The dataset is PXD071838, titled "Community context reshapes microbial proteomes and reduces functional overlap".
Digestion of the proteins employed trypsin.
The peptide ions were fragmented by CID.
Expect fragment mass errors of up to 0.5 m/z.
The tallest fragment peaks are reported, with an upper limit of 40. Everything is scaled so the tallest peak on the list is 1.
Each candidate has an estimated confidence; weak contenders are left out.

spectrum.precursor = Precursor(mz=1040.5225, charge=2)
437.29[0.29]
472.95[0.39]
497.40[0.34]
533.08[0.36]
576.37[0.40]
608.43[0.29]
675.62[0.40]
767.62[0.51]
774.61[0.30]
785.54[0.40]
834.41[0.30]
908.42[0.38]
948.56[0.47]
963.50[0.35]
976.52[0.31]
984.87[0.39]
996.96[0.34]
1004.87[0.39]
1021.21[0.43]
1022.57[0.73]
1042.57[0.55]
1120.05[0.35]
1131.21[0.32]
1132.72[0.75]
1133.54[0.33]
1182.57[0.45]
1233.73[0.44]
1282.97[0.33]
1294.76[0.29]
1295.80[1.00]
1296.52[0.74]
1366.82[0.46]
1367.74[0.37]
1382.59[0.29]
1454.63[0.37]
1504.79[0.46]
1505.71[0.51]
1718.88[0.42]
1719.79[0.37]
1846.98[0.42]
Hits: {"SVDEAVLAYENDVVTLQSK": "confident, 99%"}
Modified residues: none; Molecular formula: C90H146N22O34; Theoretical neutral mass: 2079.0372 Da; Share of listed intensity explained: 41%; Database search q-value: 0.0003; From protein: DNA-directed RNA polymerase subunit beta' (rpoC, A0A1M5ZRN0); Neutral mass: 2079.030 Da; Stretches of unproven order: S1-L7, E10-D12, T15-L16, S18-K19
Matched peaks: 576.37 y5 | 675.62 y6 | 774.61 y7 | 785.54 b8 | 948.56 b9 | 1132.72 y10 | 1133.54 y10 isotope | 1295.80 y11 | 1366.82 y12 | 1367.74 y12 isotope | 1504.79 b14 | 1505.71 b14 isotope | 1718.88 b16 | 1719.79 b16 isotope | 1846.98 b17